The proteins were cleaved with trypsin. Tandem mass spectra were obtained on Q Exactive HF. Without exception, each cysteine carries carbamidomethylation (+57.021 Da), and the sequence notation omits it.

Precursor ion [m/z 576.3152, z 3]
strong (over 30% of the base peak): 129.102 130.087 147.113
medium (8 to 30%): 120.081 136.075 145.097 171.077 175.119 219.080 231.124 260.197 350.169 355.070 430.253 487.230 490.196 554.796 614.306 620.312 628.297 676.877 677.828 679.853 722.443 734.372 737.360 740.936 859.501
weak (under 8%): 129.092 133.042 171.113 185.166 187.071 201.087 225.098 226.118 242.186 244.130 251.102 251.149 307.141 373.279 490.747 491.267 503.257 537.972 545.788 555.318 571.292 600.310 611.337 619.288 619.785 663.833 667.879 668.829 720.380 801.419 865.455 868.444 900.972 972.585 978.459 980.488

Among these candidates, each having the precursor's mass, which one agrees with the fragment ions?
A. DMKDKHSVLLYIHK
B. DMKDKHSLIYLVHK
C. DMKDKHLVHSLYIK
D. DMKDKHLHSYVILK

Answer: D (DMKDKHLHSYVILK).

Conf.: very strong
What each peak is:
| m/z | ion |
|---|---|
| 129.102 | y1-H2O |
| 130.087 | y1-NH3 |
| 136.075 | imm Y |
| 147.113 | y1 |
| 219.080 | a2 |
| 225.098 | internal HS |
| 242.186 | y2-H2O |
| 244.130 | internal KD |
| 251.102 | internal SY |
| 251.149 | internal HL |
| 260.197 | y2 |
| 350.169 | internal SYV |
| 373.279 | y3 |
| 430.253 | y7(2+) |
| 487.230 | internal HSYV |
| 490.196 | b4 |
| 503.257 | b8(2+) |
| 537.972 | y13(3+) |
| 555.318 | y9(2+) |
| 619.288 | b10-H2O(2+) |
| 619.785 | b10-NH3(2+) |
| 628.297 | b10(2+) |
| 667.879 | y11-H2O(2+) |
| 668.829 | b11-H2O(2+) |
| 676.877 | y11(2+) |
| 677.828 | b11(2+) |
| 722.443 | y6 |
| 734.372 | b12(2+) |
| 740.936 | y12(2+) |
| 859.501 | y7 |
| 868.444 | b7 |
| 972.585 | y8 |